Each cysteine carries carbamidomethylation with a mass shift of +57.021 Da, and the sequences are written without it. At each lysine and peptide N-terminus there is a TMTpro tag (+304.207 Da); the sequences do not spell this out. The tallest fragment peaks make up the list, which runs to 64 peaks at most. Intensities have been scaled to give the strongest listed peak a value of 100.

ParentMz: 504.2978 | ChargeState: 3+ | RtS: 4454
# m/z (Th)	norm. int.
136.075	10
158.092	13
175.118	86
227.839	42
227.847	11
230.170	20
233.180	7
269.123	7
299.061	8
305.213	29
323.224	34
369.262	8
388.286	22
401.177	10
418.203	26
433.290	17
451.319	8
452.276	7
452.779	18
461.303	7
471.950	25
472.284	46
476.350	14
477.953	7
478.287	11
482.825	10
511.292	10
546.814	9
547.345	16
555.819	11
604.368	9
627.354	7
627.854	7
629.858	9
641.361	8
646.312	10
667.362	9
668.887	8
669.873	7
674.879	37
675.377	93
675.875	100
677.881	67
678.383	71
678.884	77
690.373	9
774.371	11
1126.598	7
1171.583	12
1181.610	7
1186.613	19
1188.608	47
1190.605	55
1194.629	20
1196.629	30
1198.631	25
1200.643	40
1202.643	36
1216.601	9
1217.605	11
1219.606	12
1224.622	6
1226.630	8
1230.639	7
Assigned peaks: y1-NH3 (158.092), y1 (175.118), cleaved tag (305.213), b1++ (369.262), y3-NH3 (401.177), y3 (418.203), b2++ (433.290), b3++ (482.825), b4++ (547.345), b5++ (604.368), y5 (646.312), b6++ (668.887), y6 (774.371)
ID: KQVENER
Probability correct: 99%
Close rivals: none in contention
Chemical formula: C52[13C]14H113N15[15N]4O20
Share of listed intensity explained: 18%
Cleavages seen: 6 of 6
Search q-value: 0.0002
Organism: Homo sapiens
Measured neutral mass: 1509.872 Da

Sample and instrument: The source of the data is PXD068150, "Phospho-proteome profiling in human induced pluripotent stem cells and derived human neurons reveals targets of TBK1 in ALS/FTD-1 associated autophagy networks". The sample was prepared from Homo sapiens. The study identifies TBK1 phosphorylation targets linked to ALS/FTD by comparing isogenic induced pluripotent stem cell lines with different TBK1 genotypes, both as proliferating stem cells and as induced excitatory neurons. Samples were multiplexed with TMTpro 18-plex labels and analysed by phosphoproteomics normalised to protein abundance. Conditions of this sample: method: TMTpro 18-plex, Orbitrap HCD MS2. Cleaved with trypsin. Which fragmentation method? HCD.